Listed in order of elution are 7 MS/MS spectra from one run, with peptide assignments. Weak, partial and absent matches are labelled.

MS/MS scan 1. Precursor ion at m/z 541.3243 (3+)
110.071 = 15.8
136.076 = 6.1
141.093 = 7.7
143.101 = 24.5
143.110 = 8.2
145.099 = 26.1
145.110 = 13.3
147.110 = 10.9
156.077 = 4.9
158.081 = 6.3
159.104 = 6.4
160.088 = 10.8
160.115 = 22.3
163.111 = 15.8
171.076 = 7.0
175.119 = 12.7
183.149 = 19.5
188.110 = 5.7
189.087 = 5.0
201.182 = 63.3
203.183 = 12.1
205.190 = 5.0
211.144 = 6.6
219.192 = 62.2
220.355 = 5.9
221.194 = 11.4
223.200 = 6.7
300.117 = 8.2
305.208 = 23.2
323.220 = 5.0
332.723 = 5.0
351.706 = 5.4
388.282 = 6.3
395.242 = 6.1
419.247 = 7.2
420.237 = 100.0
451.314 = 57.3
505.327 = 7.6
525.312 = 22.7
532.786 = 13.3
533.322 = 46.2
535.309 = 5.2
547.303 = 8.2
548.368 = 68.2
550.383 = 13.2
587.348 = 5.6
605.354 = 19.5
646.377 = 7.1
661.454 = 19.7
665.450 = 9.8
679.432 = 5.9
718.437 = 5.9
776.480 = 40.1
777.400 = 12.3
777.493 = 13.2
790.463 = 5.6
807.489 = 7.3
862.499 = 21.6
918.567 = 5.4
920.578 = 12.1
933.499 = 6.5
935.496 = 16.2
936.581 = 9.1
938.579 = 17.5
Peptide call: GDK(itraq8)PIQEVK(itraq8)
P(correct): 0.85
Explained peaks:
- y1, 451.314
- y2, 550.383
- y3, 679.432
- y4, 807.489
- y5, 920.578
- b3, 605.354
- b4++, 351.706
- y4-NH3, 790.463
- y4-H2O++, 395.242
- b3-H2O, 587.348

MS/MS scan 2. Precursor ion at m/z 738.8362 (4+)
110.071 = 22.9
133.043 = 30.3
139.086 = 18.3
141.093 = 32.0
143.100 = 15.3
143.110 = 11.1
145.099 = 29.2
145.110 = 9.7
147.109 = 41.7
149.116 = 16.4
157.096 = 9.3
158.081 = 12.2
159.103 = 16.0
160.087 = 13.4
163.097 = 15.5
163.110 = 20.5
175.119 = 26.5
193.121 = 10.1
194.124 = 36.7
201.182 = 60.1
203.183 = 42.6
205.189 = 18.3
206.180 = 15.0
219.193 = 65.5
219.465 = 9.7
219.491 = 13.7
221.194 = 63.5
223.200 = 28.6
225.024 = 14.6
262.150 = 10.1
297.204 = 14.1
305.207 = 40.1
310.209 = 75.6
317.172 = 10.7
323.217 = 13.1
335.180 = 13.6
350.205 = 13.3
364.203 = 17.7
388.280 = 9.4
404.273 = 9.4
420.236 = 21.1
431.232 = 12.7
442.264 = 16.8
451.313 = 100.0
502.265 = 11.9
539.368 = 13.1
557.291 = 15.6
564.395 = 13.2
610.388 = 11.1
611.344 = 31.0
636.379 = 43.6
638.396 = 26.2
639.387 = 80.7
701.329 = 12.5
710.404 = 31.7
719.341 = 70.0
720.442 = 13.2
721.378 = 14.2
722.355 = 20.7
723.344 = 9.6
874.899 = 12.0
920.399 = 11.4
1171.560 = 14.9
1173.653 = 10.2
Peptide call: (itraq8)-HN(deam)GLLC(cam)SGPDHGEC(cam)VC(cam)NEC(cam)K(itraq8)
P(correct): 0.55
Explained peaks:
- y1, 451.313
- y2, 611.344
- b1, 442.264
- b2, 557.291
- b4++, 364.203
- b14++, 920.399
- H immonium, 110.071
- C(cam) immonium, 133.043
- tag ion, 305.207

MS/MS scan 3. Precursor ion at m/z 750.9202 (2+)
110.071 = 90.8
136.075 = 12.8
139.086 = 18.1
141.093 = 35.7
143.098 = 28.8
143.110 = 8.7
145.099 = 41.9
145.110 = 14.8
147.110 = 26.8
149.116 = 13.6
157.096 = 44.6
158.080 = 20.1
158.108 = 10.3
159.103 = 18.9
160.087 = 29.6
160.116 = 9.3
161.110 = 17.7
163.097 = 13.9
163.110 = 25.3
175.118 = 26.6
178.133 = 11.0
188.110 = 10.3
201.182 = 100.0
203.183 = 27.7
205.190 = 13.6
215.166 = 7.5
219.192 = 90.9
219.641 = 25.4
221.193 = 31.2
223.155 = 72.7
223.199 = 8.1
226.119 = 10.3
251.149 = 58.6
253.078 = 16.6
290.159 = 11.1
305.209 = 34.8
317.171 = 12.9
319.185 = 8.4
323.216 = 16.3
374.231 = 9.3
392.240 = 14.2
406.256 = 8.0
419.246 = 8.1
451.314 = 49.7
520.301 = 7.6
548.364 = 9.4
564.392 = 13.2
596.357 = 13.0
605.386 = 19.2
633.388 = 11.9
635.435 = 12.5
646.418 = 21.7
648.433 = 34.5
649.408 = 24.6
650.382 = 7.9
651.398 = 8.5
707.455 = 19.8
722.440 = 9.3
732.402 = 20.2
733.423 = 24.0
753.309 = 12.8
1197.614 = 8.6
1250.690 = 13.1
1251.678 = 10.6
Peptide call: HLGSQDDIALK(itraq8)
P(correct): 0.80
Explained peaks:
- y1, 451.314
- y2, 564.392
- y3, 635.435
- y9, 1250.690
- b2, 251.149
- b7, 753.309
- b3-H2O, 290.159
- a2, 223.155
- H immonium, 110.071
- tag ion, 305.209

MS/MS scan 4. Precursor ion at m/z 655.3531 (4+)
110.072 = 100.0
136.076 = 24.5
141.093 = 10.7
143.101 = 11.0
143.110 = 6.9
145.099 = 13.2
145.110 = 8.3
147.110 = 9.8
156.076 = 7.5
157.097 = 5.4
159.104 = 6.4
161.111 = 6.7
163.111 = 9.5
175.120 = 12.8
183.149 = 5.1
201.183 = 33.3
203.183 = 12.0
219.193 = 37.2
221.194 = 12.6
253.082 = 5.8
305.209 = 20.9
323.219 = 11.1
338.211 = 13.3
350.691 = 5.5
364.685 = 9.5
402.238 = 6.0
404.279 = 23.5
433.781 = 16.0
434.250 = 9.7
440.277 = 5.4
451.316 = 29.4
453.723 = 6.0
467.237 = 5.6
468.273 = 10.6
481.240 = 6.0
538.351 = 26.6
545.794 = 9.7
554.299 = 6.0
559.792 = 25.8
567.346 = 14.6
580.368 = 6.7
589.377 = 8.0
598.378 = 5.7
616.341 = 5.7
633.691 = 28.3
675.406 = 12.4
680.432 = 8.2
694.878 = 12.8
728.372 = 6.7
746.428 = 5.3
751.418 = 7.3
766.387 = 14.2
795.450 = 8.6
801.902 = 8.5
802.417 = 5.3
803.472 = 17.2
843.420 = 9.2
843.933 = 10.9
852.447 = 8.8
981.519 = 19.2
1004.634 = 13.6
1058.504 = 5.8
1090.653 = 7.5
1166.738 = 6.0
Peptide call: (itraq8)-VYINGEHLGGADATIGAHSK(itraq8)
P(correct): 0.90
Explained peaks:
- y1, 451.316
- y2, 538.351
- y3, 675.406
- y3++, 338.211
- y5, 803.472
- y5++, 402.238
- y12++, 694.878
- y13++, 751.418
- b1, 404.279
- b2, 567.346
- b3, 680.432
- b14-NH3++, 843.420
- H immonium, 110.072
- Y immonium, 136.076

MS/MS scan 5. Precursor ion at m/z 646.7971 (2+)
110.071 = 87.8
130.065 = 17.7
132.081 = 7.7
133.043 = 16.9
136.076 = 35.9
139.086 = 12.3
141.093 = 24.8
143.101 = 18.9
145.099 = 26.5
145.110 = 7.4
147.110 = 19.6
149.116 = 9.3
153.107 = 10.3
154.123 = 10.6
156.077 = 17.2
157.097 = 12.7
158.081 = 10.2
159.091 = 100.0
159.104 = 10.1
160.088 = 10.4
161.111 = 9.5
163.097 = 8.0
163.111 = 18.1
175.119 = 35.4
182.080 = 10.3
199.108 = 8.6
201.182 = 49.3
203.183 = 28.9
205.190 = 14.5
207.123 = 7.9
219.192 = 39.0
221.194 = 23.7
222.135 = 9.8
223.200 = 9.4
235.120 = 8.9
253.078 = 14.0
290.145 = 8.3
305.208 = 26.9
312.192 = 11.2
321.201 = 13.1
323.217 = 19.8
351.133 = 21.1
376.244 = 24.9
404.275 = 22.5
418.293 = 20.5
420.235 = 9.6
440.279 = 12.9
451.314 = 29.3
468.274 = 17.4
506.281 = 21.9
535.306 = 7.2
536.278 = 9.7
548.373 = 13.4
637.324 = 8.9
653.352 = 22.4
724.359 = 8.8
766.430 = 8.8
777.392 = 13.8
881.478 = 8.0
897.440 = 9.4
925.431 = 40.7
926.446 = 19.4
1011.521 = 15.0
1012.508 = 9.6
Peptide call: (itraq8)-AC(cam)TSSNWY
P(correct): 0.65
Explained peaks:
- y1, 182.080
- b1, 376.244
- b2, 536.278
- b3, 637.324
- b4, 724.359
- b6, 925.431
- a6, 897.440
- C(cam) immonium, 133.043
- Y immonium, 136.076
- W immonium, 159.091

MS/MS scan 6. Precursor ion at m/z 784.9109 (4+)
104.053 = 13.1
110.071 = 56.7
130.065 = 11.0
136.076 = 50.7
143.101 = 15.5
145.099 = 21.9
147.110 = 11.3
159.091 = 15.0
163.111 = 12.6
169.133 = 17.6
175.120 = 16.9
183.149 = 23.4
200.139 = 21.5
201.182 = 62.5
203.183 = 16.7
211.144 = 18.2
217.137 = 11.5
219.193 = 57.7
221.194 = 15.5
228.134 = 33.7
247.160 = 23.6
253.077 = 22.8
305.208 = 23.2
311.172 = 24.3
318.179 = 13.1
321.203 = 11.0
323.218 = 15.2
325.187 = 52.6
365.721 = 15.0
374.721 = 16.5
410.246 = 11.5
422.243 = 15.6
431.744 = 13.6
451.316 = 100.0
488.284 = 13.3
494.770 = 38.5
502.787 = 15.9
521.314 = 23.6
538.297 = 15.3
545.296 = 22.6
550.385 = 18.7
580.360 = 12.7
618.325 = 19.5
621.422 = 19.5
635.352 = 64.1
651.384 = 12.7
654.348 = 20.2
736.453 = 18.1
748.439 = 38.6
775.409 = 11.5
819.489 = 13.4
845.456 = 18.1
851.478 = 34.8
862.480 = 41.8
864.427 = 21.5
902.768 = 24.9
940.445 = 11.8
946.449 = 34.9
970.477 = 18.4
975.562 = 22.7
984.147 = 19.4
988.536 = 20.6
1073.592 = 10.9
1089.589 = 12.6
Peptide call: (itraq8)-GTITAANASYLTDGASAALIC(cam)TEEK(itraq8)
P(correct): 0.60
Explained peaks:
- y1, 451.316
- y2, 580.360
- y5, 970.477
- b5, 748.439
- b6, 819.489
- b9-H2O, 1073.592
- Y immonium, 136.076

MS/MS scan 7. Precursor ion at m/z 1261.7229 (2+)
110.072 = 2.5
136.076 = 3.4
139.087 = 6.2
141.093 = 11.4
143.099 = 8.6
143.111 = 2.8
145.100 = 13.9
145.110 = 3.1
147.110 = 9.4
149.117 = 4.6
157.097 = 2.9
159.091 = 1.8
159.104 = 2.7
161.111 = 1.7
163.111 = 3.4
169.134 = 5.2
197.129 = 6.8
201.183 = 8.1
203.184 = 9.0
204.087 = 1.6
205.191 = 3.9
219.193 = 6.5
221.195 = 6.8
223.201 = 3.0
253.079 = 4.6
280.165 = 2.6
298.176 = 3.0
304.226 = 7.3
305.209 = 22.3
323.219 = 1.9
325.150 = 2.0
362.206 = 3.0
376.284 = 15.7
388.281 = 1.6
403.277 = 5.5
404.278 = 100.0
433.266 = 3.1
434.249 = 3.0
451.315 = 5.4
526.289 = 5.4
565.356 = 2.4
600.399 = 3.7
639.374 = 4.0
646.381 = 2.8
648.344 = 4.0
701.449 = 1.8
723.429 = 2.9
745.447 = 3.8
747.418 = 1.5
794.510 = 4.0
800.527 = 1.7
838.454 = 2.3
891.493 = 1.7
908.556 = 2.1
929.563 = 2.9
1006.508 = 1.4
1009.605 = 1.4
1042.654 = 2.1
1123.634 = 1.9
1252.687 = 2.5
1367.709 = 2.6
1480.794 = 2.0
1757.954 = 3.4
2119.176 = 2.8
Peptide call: (itraq8)-VPVTVEIIDENTNK(itraq8)PVF
P(correct): 0.99
Explained peaks:
- y3, 362.206
- y4, 794.510
- y5, 908.556
- y6, 1009.605
- y7, 1123.634
- y8, 1252.687
- y9, 1367.709
- y10, 1480.794
- y16, 2119.176
- b1, 404.278
- b3, 600.399
- b4, 701.449
- b5, 800.527
- b6, 929.563
- b7, 1042.654
- a1, 376.284
- internal-PVT-H2O, 280.165
- internal-PVT, 298.176
- internal-PVTVE, 526.289
- internal-PVTVEI, 639.374

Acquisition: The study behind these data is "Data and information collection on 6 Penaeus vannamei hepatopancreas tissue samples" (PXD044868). Sample from Penaeus vannamei. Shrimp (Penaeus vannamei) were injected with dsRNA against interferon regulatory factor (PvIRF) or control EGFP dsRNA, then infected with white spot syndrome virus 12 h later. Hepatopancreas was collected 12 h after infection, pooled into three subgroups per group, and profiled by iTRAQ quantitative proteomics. Experimental condition: material: hepatopancreas; treatment: white spot syndrome virus infection; time: 12 h post infection. The enzyme used for digestion was trypsin. Instrument | Q Exactive HF.